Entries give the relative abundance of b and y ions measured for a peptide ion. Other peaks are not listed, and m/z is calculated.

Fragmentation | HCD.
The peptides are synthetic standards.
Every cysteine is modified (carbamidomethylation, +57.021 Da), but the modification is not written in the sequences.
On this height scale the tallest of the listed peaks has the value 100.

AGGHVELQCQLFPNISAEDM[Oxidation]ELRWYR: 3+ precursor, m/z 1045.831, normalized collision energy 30
175.119=14 <y1+>
323.146=100 <b4+>
397.227=6 <y5++>
422.215=83 <b5+>
524.262=6 <y3+>
535.266=26 <y7++>
551.257=71 <b6+>
592.779=9 <y8++>
664.341=51 <b7+>
736.335=9 <y11++>
792.400=29 <b8+>
898.425=49 <y14++>
952.431=11 <b9+>
971.959=29 <y15++>
1028.501=20 <y16++>
1069.525=11 <y7+>
1080.489=11 <b10+>
1092.531=6 <y17++>
1172.546=31 <y18++>
1193.573=14 <b11+>
1228.565=11 <b22++>
1236.575=29 <y19++>
1293.117=31 <y20++>
1340.642=20 <b12+>
1357.639=40 <y21++>

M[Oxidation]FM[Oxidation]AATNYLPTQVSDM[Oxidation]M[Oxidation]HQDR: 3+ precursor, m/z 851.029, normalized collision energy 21
175.119=10 <y1+>
295.111=61 <b2+>
418.204=7 <y3+>
425.171=12 <y6++>
442.146=59 <b3+>
513.184=41 <b4+>
526.200=10 <y8++>
575.734=5 <y9++>
584.221=49 <b5+>
685.268=15 <b6+>
738.814=100 <y12++>
795.356=34 <y13++>
799.311=12 <b7+>
876.888=20 <y14++>
933.909=49 <y15++>
962.375=20 <b8+>
984.433=83 <y16++>
1019.951=63 <y17++>
1051.393=17 <y8+>
1055.470=68 <y18++>
1075.459=20 <b9+>
1128.988=46 <y19++>
1202.522=7 <y20++>
1476.621=24 <y12+>

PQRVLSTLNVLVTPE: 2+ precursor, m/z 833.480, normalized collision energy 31
148.060=2 <y1+>
226.119=1 <b2+>
245.113=100 <y2+>
346.161=35 <y3+>
382.220=3 <b3+>
391.730=1 <b7++>
445.229=1 <y4+>
448.272=2 <b8++>
481.288=2 <b4+>
505.293=49 <b9++>
554.827=63 <b10++>
558.313=1 <y5+>
594.372=6 <b5+>
611.369=24 <b11++>
660.904=6 <b12++>
681.404=2 <b6+>
711.427=9 <b13++>
782.452=2 <b7+>
895.536=5 <b8+>
1009.579=9 <b9+>
1108.647=13 <b10+>
1221.731=14 <b11+>
1320.800=22 <b12+>
1421.848=22 <b13+>

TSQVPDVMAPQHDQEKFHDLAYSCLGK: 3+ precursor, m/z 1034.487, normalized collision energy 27
189.087=7 <b2+>
204.134=7 <y2+>
317.146=93 <b3+>
317.218=7 <y3+>
416.214=52 <b4+>
477.249=11 <y4+>
564.281=15 <y5+>
582.279=7 <y10++>
628.294=4 <b6+>
727.344=19 <y6+>
798.381=11 <y7+>
896.420=100 <b16++>
911.466=19 <y8+>
929.440=22 <b9+>
974.455=7 <y16++>
1026.492=19 <y9+>
1087.010=44 <y18++>
1122.529=22 <y19++>
1163.551=11 <y10+>
1188.049=11 <y20++>
1237.583=15 <y21++>
1295.097=7 <y22++>
1310.620=7 <y11+>
1343.623=100 <y23++>
1393.157=7 <y24++>
1449.663=7 <b25++>

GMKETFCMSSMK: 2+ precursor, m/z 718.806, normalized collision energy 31
147.113=29 <y1+>
189.069=6 <b2+>
278.153=17 <y2+>
317.164=9 <b3+>
365.185=21 <y3+>
446.207=41 <b4+>
452.217=29 <y4+>
547.254=12 <b5+>
583.258=18 <y5+>
624.775=84 <y10++>
690.295=9 <y11++>
694.323=7 <b6+>
743.288=37 <y6+>
854.354=5 <b7+>
890.357=49 <y7+>
985.394=3 <b8+>
991.405=92 <y8+>
1072.426=3 <b9+>
1120.447=100 <y9+>
1159.458=4 <b10+>
1248.542=20 <y10+>
1290.499=3 <b11+>

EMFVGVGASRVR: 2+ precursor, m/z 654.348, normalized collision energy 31
175.119=93 <y1+>
261.090=100 <b2+>
274.187=14 <y2+>
401.238=17 <y8++>
408.159=76 <b3+>
450.772=31 <y9++>
507.227=8 <b4+>
517.320=6 <y4+>
524.307=75 <y10++>
564.249=10 <b5+>
589.827=82 <y11++>
663.317=5 <b6+>
744.448=14 <y7+>
801.469=78 <y8+>
900.537=26 <y9+>
1034.509=12 <b10+>
1047.606=15 <y10+>
1133.577=15 <b11+>

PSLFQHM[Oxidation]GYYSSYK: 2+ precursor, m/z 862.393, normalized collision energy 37
147.113=89 <y1+>
185.092=100 <b2+>
298.176=78 <b3+>
310.176=68 <y2+>
397.208=45 <y3+>
429.202=4 <b7++>
445.245=21 <b4+>
484.240=55 <y4+>
573.303=16 <b5+>
576.245=14 <y9++>
647.304=32 <y5+>
710.362=29 <b6+>
810.367=6 <y6+>
867.388=52 <y7+>
914.419=6 <b8+>
1014.424=5 <y8+>
1151.483=12 <y9+>

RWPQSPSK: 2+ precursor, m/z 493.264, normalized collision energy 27
147.113=36 <y1+>
234.145=9 <y2+>
284.653=5 <b4++>
328.169=11 <b5++>
331.198=68 <y3+>
343.188=25 <b2+>
376.696=3 <b6++>
418.230=28 <y4+>
420.212=4 <b7++>
546.288=3 <y5+>
568.299=41 <b4+>
643.341=27 <y6+>
655.331=100 <b5+>
829.420=18 <y7+>
839.416=53 <b7+>

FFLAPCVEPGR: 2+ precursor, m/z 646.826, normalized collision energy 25
295.144=41 <b2+>
329.193=7 <y3+>
407.697=42 <y7++>
408.228=40 <b3+>
443.216=9 <y8++>
458.236=3 <y4+>
479.265=14 <b4+>
499.758=2 <y9++>
557.304=2 <y5+>
573.292=1 <y10++>
717.335=3 <y6+>
814.388=100 <y7+>
885.425=23 <y8+>
998.509=18 <y9+>

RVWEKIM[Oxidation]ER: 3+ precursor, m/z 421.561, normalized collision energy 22
175.119=20 <y1+>
256.177=5 <b2+>
282.644=45 <y4++>
304.162=10 <y2+>
346.692=30 <y5++>
406.742=40 <b6++>
442.256=30 <b3+>
451.197=75 <y3+>
504.253=5 <y7++>
544.781=20 <b8++>
553.787=15 <y8++>
564.281=75 <y4+>
571.299=100 <b4+>
692.376=10 <y5+>
699.394=65 <b5+>

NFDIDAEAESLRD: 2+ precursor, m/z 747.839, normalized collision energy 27
262.119=93 <b2+>
290.146=10 <y2+>
377.146=73 <b3+>
403.230=6 <y3+>
490.262=21 <y4+>
559.770=1 <y10++>
605.257=7 <b5+>
619.305=19 <y5+>
676.294=5 <b6+>
681.320=2 <b12++>
690.342=44 <y6+>
690.818=3 <y12++>
805.336=4 <b7+>
819.384=34 <y7+>
876.373=2 <b8+>
890.421=41 <y8+>
1005.448=100 <y9+>
1118.532=35 <y10+>
1233.559=70 <y11+>

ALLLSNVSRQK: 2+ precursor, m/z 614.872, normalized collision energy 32
147.113=23 <y1+>
185.128=58 <b2+>
275.171=3 <y2+>
298.213=64 <b3+>
366.212=3 <y6++>
409.728=11 <y7++>
411.297=7 <b4+>
431.272=4 <y3+>
466.270=27 <y8++>
498.329=4 <b5+>
518.305=20 <y4+>
522.812=49 <y9++>
579.354=9 <y10++>
617.373=12 <y5+>
711.440=1 <b7+>
731.416=27 <y6+>
818.448=100 <y7+>
931.532=55 <y8+>
954.573=4 <b9+>
1044.616=23 <y9+>
1082.632=4 <b10+>

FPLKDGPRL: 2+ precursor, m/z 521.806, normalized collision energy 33
132.102=4 <y1+>
245.128=24 <b2+>
343.203=10 <y6++>
358.213=6 <b3+>
385.256=3 <y3+>
399.745=9 <y7++>
442.277=54 <y4+>
448.272=100 <y8++>
456.259=5 <b8++>
486.307=2 <b4+>
557.304=36 <y5+>
601.334=6 <b5+>
685.399=58 <y6+>
798.483=54 <y7+>
895.536=15 <y8+>

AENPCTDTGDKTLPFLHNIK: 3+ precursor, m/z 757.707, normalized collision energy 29
147.113=10 <y1+>
201.087=49 <b2+>
260.197=3 <y2+>
315.130=21 <b3+>
374.240=7 <y3+>
434.756=24 <y7++>
511.299=9 <y4+>
605.869=4 <y10++>
624.383=8 <y5+>
691.893=2 <y12++>
742.417=11 <y13++>
771.451=4 <y6+>
799.930=4 <y14++>
850.454=14 <y15++>
868.504=62 <y7+>
930.470=17 <y16++>
978.996=100 <y17++>
981.588=3 <y8+>
1006.463=3 <b18++>
1036.017=30 <y18++>
1082.636=4 <y9+>
1210.731=3 <y10+>
1382.779=2 <y12+>
1403.611=2 <b13+>
1483.827=3 <y13+>